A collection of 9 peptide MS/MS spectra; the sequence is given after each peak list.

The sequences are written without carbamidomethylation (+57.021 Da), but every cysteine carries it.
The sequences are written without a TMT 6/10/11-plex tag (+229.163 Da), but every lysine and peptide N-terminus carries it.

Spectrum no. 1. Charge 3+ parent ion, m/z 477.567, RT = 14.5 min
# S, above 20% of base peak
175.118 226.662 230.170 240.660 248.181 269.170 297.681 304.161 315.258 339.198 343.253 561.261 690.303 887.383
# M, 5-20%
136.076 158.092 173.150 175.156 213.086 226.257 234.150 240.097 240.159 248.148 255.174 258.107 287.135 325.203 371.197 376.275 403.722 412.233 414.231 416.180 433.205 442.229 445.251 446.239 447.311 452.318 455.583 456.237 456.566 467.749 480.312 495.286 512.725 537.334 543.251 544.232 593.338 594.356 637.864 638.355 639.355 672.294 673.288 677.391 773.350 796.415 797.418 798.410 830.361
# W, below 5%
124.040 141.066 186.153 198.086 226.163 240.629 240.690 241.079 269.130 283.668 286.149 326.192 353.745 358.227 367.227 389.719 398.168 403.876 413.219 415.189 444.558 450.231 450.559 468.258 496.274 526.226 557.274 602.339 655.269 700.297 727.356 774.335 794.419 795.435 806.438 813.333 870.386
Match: LHGGM[Oxidation]EQEER (confidence 99%)
Theoretical neutral mass: 1429.6823 Da
Explained intensity: 59%
Cleavages seen: 9 of 9
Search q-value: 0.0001
Assignments: 175.118 = y(1), 304.161 = y(2), 433.205 = y(3), 561.261 = y(4), 690.303 = y(5), 343.253 = b(1), 480.312 = b(2), 240.660 = b(2)^2+, 537.334 = b(3), 269.170 = b(3)^2+, 594.356 = b(4), 297.681 = b(4)^2+, 371.197 = b(5)^2+, 158.092 = y(1)-NH3, 286.149 = y(2)-H2O, 287.135 = y(2)-NH3, 415.189 = y(3)-H2O, 416.180 = y(3)-NH3, 543.251 = y(4)-H2O, 544.232 = y(4)-NH3, 672.294 = y(5)-H2O, 830.361 = y(7)-CH4SO, 887.383 = y(8)-CH4SO, 677.391 = b(5)-CH4SO, 806.438 = b(6)-CH4SO, 315.258 = a(1), 452.318 = a(2), 456.237 = prec-CH4SO^3+, 240.097 = internal EQ-H2O, 258.107 = internal EQ, 230.170 = cleaved tag

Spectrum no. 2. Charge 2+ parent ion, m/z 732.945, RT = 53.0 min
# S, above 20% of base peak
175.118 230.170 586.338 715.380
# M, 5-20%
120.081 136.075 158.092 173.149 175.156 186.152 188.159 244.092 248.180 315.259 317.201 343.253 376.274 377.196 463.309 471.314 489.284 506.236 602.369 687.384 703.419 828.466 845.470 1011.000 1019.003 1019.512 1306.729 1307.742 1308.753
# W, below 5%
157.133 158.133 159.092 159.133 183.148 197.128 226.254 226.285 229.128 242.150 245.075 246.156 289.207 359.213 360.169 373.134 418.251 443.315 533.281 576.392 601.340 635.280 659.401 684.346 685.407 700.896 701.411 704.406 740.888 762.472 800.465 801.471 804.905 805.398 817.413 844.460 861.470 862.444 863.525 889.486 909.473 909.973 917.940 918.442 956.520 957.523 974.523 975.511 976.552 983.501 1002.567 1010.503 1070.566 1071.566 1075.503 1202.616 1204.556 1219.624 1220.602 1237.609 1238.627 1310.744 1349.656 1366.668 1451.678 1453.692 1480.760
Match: STALTWLSK (confidence 90%)
Theoretical neutral mass: 1463.8754 Da
Explained intensity: 28%
Cleavages seen: 8 of 8
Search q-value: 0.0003
Assignments: 376.274 = y(1), 463.309 = y(2), 576.392 = y(3), 762.472 = y(4), 863.525 = y(5), 317.201 = b(1), 418.251 = b(2), 489.284 = b(3), 602.369 = b(4), 703.419 = b(5), 889.486 = b(6), 1002.567 = b(7), 685.407 = b(5)-H2O, 289.207 = a(1), 159.092 = imm. W, 230.170 = cleaved tag

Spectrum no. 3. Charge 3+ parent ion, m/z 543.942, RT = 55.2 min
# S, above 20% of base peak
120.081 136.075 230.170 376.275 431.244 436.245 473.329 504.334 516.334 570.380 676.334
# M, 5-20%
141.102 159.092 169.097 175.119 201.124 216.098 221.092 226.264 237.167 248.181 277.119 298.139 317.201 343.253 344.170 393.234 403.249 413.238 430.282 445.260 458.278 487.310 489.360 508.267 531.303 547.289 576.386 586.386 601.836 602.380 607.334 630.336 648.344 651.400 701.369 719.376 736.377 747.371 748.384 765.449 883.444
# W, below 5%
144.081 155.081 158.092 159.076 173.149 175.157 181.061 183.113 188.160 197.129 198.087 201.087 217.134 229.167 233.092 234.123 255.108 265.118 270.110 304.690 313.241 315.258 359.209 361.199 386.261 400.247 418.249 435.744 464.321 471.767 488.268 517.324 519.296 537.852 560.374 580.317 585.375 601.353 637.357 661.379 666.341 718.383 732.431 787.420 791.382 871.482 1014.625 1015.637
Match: STEEAFEVFWR (confidence 99%)
Theoretical neutral mass: 1628.8038 Da
Explained intensity: 31%
Cleavages seen: 10 of 10
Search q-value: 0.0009
Assignments: 175.119 = y(1), 361.199 = y(2), 508.267 = y(3), 607.334 = y(4), 736.377 = y(5), 883.444 = y(6), 317.201 = b(1), 418.249 = b(2), 547.289 = b(3), 676.334 = b(4), 747.371 = b(5), 158.092 = y(1)-NH3, 344.170 = y(2)-NH3, 519.296 = a(3), 648.344 = a(4), 719.376 = a(5), 120.081 = imm. F, 159.092 = imm. W, 230.170 = cleaved tag

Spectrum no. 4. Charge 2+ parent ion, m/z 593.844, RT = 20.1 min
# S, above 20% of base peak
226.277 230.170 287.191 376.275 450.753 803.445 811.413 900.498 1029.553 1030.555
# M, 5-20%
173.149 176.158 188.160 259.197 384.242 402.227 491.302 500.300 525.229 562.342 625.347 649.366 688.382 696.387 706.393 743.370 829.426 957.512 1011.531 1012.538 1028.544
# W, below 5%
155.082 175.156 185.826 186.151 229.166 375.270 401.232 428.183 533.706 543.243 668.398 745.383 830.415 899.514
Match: GPPGSADK (confidence 99%)
Theoretical neutral mass: 1185.6759 Da
Explained intensity: 61%
Cleavages seen: 7 of 7
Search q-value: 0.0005
Assignments: 376.275 = y(1), 491.302 = y(2), 562.342 = y(3), 649.366 = y(4), 706.393 = y(5), 803.445 = y(6), 402.227 = y(6)^2+, 900.498 = y(7), 450.753 = y(7)^2+, 287.191 = b(1), 384.242 = b(2), 625.347 = b(5), 696.387 = b(6), 811.413 = b(7), 688.382 = y(5)-H2O, 259.197 = a(1), 155.082 = internal PG, 525.229 = internal PPGSAD, 230.170 = cleaved tag

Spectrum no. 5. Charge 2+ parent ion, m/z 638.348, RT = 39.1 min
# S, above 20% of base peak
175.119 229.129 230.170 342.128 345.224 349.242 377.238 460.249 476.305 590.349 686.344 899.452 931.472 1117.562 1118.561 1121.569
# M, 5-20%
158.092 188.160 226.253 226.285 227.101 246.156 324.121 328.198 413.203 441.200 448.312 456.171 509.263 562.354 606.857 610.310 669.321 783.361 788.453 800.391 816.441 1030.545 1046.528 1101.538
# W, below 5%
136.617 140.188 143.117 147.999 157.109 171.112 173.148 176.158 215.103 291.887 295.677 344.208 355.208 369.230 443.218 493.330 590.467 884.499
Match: FVNPEDVAR (confidence 99%)
Theoretical neutral mass: 1274.6822 Da
Explained intensity: 76%
Cleavages seen: 7 of 8
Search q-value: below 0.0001
Assignments: 175.119 = y(1), 246.156 = y(2), 345.224 = y(3), 460.249 = y(4), 686.344 = y(6), 800.391 = y(7), 899.452 = y(8), 377.238 = b(1), 476.305 = b(2), 590.349 = b(3), 816.441 = b(5), 931.472 = b(6), 1030.545 = b(7), 157.109 = y(1)-H2O, 158.092 = y(1)-NH3, 229.129 = y(2)-NH3, 328.198 = y(3)-NH3, 443.218 = y(4)-NH3, 669.321 = y(6)-NH3, 783.361 = y(7)-NH3, 349.242 = a(1), 448.312 = a(2), 562.354 = a(3), 788.453 = a(5), 143.117 = internal VA-CO, 171.112 = internal VA, 215.103 = internal DV, 227.101 = internal PE, 324.121 = internal PED-H2O, 342.128 = internal PED, 441.200 = internal PEDV, 456.171 = internal NPED, 230.170 = cleaved tag

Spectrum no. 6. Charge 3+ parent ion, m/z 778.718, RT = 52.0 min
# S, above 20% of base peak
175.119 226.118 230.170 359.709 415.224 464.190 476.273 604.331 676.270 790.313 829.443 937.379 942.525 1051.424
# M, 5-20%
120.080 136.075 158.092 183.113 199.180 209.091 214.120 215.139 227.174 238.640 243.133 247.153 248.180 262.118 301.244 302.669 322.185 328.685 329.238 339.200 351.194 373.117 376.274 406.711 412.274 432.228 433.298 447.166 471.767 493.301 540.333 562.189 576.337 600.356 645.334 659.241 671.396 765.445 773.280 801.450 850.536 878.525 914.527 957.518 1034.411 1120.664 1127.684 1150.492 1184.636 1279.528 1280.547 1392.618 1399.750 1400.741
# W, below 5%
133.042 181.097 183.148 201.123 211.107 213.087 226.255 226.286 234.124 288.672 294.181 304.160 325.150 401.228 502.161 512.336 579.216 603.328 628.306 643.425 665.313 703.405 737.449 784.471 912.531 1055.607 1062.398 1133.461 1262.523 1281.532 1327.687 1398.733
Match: VM[Oxidation]QPQILEVNFNPDCER (confidence 99%)
Theoretical neutral mass: 2333.1347 Da
Explained intensity: 67%
Cleavages seen: 15 of 16
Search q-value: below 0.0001
Assignments: 175.119 = y(1), 304.160 = y(2), 464.190 = y(3), 579.216 = y(4), 676.270 = y(5), 790.313 = y(6), 937.379 = y(7), 1051.424 = y(8), 1150.492 = y(9), 1279.528 = y(10), 1392.618 = y(11), 329.238 = b(1), 476.273 = b(2), 604.331 = b(3), 829.443 = b(5), 942.525 = b(6), 1055.607 = b(7), 158.092 = y(1)-NH3, 447.166 = y(3)-NH3, 562.189 = y(4)-NH3, 659.241 = y(5)-NH3, 773.280 = y(6)-NH3, 1133.461 = y(9)-NH3, 412.274 = b(2)-CH4SO, 540.333 = b(3)-CH4SO, 765.445 = b(5)-CH4SO, 878.525 = b(6)-CH4SO, 301.244 = a(1), 576.337 = a(3), 801.450 = a(5), 914.527 = a(6), 199.180 = internal IL-CO, 213.087 = internal PD, 214.120 = internal VN, 215.139 = internal LE-CO, 226.118 = internal QP, 227.174 = internal IL, 234.124 = internal NF-CO, 243.133 = internal LE, 262.118 = internal NF, 339.200 = internal PQI, 373.117 = internal PDC, 502.161 = internal PDCE, 120.080 = imm. F, 133.042 = imm. C(cam), 230.170 = cleaved tag

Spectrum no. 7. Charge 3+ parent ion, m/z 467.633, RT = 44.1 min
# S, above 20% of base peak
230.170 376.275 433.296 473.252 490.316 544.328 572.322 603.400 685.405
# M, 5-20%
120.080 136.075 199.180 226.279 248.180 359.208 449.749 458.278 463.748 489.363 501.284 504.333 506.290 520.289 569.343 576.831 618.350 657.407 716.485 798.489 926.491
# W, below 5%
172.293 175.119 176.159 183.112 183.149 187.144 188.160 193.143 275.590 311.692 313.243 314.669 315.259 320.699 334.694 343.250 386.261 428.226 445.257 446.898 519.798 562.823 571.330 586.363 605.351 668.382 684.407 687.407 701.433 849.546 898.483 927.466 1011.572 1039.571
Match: ENVILINK (confidence 99%)
Theoretical neutral mass: 1399.8804 Da
Explained intensity: 62%
Cleavages seen: 7 of 7
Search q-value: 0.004
Assignments: 376.275 = y(1), 490.316 = y(2), 603.400 = y(3), 716.485 = y(4), 359.208 = b(1), 473.252 = b(2), 572.322 = b(3), 685.405 = b(4), 798.489 = b(5), 668.382 = b(4)-NH3, 445.257 = a(2), 544.328 = a(3), 657.407 = a(4), 230.170 = cleaved tag

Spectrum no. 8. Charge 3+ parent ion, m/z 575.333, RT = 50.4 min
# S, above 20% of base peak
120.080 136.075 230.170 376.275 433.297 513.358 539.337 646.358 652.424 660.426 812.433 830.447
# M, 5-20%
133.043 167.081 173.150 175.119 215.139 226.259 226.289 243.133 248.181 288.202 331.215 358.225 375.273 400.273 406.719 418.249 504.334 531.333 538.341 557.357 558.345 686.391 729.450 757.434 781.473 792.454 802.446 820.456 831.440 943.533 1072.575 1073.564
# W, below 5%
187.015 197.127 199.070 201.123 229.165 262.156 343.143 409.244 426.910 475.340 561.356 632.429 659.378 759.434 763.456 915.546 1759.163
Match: TSLDPSLEIYK (confidence 99%)
Theoretical neutral mass: 1722.9809 Da
Explained intensity: 60%
Cleavages seen: 9 of 10
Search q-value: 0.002
Assignments: 376.275 = y(1), 539.337 = y(2), 652.424 = y(3), 781.473 = y(4), 331.215 = b(1), 418.249 = b(2), 531.333 = b(3), 646.358 = b(4), 830.447 = b(6), 943.533 = b(7), 1072.575 = b(8), 763.456 = y(4)-H2O, 812.433 = b(6)-H2O, 802.446 = a(6), 201.123 = internal SL, 215.139 = internal LE-CO, 243.133 = internal LE, 136.075 = imm. Y, 230.170 = cleaved tag

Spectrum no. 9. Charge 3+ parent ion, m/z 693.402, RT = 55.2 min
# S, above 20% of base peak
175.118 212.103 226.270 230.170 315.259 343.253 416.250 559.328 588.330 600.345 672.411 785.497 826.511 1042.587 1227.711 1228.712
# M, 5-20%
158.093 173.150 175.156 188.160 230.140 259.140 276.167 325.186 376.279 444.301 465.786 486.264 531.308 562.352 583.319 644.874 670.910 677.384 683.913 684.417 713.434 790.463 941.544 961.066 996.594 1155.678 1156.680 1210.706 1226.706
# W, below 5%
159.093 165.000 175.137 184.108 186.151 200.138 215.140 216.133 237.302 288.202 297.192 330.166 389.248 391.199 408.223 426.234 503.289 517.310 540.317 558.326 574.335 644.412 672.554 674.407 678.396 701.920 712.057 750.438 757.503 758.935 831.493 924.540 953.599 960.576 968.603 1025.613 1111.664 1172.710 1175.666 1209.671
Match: KEDVMNILDWK (confidence 90%)
Theoretical neutral mass: 2077.1850 Da
Explained intensity: 21%
Cleavages seen: 8 of 10
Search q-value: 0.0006
Assignments: 376.279 = y(1), 562.352 = y(2), 677.384 = y(3), 790.463 = y(4), 831.493 = b(3), 416.250 = b(3)^2+, 465.786 = b(4)^2+, 531.308 = b(5)^2+, 1175.666 = b(6), 588.330 = b(6)^2+, 644.874 = b(7)^2+, 758.935 = b(9)^2+, 159.093 = imm. W, 230.170 = cleaved tag

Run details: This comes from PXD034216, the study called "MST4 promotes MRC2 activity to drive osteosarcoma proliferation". The sample material stems from Homo sapiens. Conditions of this sample: strain: SaOS-2; material: osteosarcoma cells; tmt mix: MST4 overexpression and empty vector control, three replicates each. Protein digestion was performed with trypsin. Peptides were fragmented with HCD and the spectra were recorded on Orbitrap Fusion.